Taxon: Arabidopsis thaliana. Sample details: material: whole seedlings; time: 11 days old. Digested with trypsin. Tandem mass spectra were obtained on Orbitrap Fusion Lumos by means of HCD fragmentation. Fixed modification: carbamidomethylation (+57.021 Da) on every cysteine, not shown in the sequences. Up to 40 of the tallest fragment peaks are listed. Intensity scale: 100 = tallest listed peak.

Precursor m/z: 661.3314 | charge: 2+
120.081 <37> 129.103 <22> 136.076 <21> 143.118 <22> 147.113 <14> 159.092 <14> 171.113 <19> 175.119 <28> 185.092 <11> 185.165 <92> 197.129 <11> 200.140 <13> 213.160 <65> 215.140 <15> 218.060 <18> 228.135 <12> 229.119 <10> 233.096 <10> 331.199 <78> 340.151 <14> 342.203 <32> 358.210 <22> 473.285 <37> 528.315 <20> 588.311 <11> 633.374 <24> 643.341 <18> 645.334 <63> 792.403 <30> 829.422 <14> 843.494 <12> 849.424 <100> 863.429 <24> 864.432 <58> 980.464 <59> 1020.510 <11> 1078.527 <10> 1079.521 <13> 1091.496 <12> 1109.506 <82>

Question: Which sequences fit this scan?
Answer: LVEMGFGDAQVR
Confidence in the match: 0.99
Could also be: none

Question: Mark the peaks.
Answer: imm(F) (120.081), y1 (175.119), a2 (185.165), int(QV-CO) (200.140), b2 (213.160), int(QV) (228.135), int(VE) (229.119), b3 (342.203), y4 (473.285), y5 (588.311), y6 (645.334), y7 (792.403), y8 (849.424), y9 (980.464), y10-H2O (1091.496), y10 (1109.506)